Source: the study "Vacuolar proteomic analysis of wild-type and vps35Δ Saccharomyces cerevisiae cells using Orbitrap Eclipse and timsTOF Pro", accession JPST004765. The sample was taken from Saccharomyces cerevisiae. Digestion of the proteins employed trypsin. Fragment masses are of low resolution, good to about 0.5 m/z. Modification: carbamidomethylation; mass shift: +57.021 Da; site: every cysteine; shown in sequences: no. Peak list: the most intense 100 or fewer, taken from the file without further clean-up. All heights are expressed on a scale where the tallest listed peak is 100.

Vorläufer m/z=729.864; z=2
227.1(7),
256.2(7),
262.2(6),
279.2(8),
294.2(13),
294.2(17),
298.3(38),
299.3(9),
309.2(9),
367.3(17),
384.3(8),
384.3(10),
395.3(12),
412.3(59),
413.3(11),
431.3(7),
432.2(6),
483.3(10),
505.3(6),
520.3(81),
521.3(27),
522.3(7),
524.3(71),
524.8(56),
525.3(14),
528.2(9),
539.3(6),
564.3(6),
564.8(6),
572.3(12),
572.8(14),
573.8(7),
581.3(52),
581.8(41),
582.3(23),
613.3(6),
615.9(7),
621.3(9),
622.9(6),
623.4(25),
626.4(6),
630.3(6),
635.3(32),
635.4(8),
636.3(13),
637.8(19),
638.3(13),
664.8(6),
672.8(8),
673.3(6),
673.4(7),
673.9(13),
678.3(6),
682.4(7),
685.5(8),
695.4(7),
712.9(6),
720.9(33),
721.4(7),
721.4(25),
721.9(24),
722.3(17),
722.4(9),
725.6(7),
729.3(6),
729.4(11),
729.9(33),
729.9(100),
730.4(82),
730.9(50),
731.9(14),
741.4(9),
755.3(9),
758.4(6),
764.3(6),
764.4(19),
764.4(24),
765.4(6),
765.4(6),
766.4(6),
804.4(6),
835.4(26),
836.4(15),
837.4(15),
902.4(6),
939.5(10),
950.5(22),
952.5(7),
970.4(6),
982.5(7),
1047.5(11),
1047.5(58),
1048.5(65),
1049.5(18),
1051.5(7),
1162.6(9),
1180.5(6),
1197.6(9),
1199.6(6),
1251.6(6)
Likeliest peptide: LAINPWEDPEFK
Certainty: 99%
Molecular formula: C69H99N15O20
Monoisotopic mass: 1457.7191 Da
Explained intensity: 35%
Backbone bonds with an ion: 9 of 11
Source protein: Vacuolar membrane-associated protein IML1 (IML1, P47170)
Species: Saccharomyces cerevisiae
Neutral mass: 1457.713 Da
Residues whose order the peaks leave open: P9-E10, F11-K12
Peak assignments:
* 294.2 = y2
* 520.3 = y4
* 635.3 = y5
* 764.4 = y6
* 950.5 = y7
* 1047.5 = y8
* 524.3 = y8^2
* 581.3 = y9^2
* 637.8 = y10^2
* 673.4 = y11^2
* 298.3 = b3
* 412.3 = b4
* 695.4 = b6
* 939.5 = b8
* 395.3 = b4-NH3
* 678.3 = b6-NH3
* 384.3 = a4
* 720.9 = prec-H2O^2
* 413.3 = b4 13C
* 521.3 = y4 13C
* 765.4 = y6 13C